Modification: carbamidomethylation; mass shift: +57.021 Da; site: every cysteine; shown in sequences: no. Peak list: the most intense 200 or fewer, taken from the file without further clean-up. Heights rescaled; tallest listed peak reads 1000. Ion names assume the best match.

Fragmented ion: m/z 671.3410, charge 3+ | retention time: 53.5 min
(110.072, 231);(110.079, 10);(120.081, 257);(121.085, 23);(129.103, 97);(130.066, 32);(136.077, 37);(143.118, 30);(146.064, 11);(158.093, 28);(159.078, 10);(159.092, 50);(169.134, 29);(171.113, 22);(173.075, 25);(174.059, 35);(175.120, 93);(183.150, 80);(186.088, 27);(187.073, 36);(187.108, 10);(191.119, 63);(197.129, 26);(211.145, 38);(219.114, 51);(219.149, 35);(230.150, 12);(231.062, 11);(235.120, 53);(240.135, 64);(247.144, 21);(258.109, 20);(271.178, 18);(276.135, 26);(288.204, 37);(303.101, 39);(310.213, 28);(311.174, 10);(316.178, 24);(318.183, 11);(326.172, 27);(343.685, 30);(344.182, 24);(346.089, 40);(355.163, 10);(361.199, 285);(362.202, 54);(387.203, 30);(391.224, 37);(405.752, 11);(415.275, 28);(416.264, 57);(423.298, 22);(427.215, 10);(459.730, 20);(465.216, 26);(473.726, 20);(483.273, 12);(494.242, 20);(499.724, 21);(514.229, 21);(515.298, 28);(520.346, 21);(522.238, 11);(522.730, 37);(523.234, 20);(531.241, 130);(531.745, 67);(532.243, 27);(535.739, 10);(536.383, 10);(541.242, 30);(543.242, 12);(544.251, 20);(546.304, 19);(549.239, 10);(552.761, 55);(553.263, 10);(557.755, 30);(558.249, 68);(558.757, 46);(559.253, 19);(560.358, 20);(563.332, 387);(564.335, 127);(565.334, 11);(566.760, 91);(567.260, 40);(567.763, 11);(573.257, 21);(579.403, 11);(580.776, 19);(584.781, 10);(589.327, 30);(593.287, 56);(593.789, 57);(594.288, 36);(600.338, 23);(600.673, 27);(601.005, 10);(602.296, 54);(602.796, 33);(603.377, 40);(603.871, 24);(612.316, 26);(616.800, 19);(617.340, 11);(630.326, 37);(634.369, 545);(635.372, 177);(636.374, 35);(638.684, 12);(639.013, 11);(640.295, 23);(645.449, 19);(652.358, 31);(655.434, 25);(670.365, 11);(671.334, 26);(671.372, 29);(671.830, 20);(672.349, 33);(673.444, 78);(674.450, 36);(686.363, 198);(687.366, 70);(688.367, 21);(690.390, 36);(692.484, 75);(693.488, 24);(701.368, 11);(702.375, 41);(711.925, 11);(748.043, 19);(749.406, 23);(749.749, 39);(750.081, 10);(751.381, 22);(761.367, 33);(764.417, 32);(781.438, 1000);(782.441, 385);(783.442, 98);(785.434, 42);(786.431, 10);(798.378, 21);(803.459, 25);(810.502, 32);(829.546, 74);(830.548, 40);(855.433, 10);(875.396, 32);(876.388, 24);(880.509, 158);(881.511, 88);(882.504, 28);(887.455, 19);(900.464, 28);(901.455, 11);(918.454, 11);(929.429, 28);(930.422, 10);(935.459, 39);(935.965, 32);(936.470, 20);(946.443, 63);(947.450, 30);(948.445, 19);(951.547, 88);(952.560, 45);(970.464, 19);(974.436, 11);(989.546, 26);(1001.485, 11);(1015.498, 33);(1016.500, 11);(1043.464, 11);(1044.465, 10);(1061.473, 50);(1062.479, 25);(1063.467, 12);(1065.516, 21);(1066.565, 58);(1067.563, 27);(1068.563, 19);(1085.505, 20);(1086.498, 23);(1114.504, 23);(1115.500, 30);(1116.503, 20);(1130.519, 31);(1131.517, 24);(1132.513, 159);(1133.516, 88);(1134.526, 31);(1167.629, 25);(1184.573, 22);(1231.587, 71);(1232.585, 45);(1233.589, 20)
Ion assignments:
175.12,y(1)
288.20,y(2)
416.26,y(3)
563.33,y(4)
634.37,y(5)
781.44,y(6)
391.22,y(6)^2
880.51,y(7)
951.55,y(8)
1066.57,y(9)
240.14,b(2)
387.20,b(3)
515.30,b(4)
630.33,b(5)
761.37,b(6)
946.44,b(8)
473.73,b(8)^2
1061.47,b(9)
531.24,b(9)^2
1132.51,b(10)
566.76,b(10)^2
1231.59,b(11)
158.09,y(1)-17
271.18,y(2)-17
546.30,y(4)-17
617.34,y(5)-17
764.42,y(6)-17
612.32,b(5)-18
929.43,b(8)-17
465.22,b(8)-17^2
1043.46,b(9)-18
522.24,b(9)-18^2
522.73,b(9)-17^2
1114.50,b(10)-18
557.76,b(10)-18^2
558.25,b(10)-17^2
918.45,a(8)
143.12,internal AV-28
159.08,internal AD-28
171.11,internal AV
186.09,internal NA
187.07,internal AD
191.12,internal FA-28
219.11,internal FA
219.15,internal VF-28
247.14,internal VF
258.11,internal ADA
276.14,internal FQ
318.18,internal AVF
494.24,internal FAFQ
120.08,imm(F)
121.09,imm(F) isotope
523.23,b(9)-17^2 isotope
531.75,b(9)^2 isotope
532.24,b(9)^2 2nd isotope
564.34,y(4) isotope
565.33,y(4) 2nd isotope
567.26,b(10)^2 isotope
567.76,b(10)^2 2nd isotope
635.37,y(5) isotope
636.37,y(5) 2nd isotope
782.44,y(6) isotope
783.44,y(6) 2nd isotope
881.51,y(7) isotope
947.45,b(8) isotope
948.45,b(8) 2nd isotope
1044.47,b(9)-18 isotope
1062.48,b(9) isotope
1067.56,y(9) isotope
1068.56,y(9) 2nd isotope
1115.50,b(10)-18 isotope
1116.50,b(10)-18 2nd isotope
1133.52,b(10) isotope
1134.53,b(10) 2nd isotope
1232.59,b(11) isotope
1233.59,b(11) 2nd isotope
Possible peptides: {"[-17.0265]-QKFKDMNADAVFAFQLR": 0.99}
Modified residues: cyclisation to pyroglutamate on the N-terminus | Theoretical neutral mass: 2010.9986 Da | Error: +1.3 ppm | Intensity explained: 59% | From protein: Bifunctional 3'-phosphoadenosine 5'-phosphosulfate synthase 1 (PAPSS1, O43252) | Location: 405-421 | Taxon: Homo sapiens | Neutral mass: 2011.001 Da | Order not shown by the fragments: Q1-K2, N7-A8

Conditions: The sample material stems from Homo sapiens. Enzyme: trypsin. Fragmentation used: HCD.